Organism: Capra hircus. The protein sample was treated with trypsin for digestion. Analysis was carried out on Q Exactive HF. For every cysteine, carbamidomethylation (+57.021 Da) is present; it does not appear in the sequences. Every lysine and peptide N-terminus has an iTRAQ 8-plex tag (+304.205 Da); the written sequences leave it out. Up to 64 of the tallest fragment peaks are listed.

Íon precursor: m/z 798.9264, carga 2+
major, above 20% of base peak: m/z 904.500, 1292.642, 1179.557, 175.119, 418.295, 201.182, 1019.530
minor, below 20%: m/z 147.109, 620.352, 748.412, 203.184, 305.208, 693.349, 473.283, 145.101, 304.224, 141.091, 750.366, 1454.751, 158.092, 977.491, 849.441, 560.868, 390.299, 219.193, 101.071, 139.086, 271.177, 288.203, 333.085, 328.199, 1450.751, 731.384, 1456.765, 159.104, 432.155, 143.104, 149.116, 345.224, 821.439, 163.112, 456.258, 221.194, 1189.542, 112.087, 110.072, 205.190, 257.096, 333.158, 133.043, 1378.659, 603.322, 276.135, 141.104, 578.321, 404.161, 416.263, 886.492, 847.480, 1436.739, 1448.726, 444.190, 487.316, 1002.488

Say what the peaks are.
  175.119 y1+ +R
  288.203 y2+ +I
  345.224 y3+ +G
  416.263 y4+ +A
  473.283 y5+ +G
  620.352 y6+ +F
  748.412 y7+ +Q
  847.480 y8+ +V
  904.500 y9+ +G
  1019.530 y10+ +D
  1179.557 y11+ +C
  418.295 b1+ +I
  578.321 b2+ +C
  693.349 b3+ +D
  750.366 b4+ +G
  849.441 b5+ +V
  977.491 b6+ +Q
  158.092 y1-NH3+
  271.177 y2-NH3+
  328.199 y3-NH3+
  456.258 y5-NH3+
  603.322 y6-NH3+
  731.384 y7-NH3+
  1002.488 y10-NH3+
  1292.642 b10-NH3+
  390.299 a1+
  276.135 QF internal
  333.085 CDG internal
  333.158 QFG internal
  432.155 CDGV internal
  101.071 imm Q
  112.087 imm R-NH3
  133.043 imm C(cam)

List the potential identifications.
ICDGVQFGAGIR (confidence 0.99)

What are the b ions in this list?
b1, b2, b3, b4, b5 and b6.

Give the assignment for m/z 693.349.
At m/z 693.349 the ion is b3+, which denotes the first 3 residues (ICD), charge 1+.

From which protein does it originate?
Sorting and assembly machinery component 50 homolog (SAMM50, A0A452FVK2), residues 456 to 467 (other genes whose proteins hold it: 1).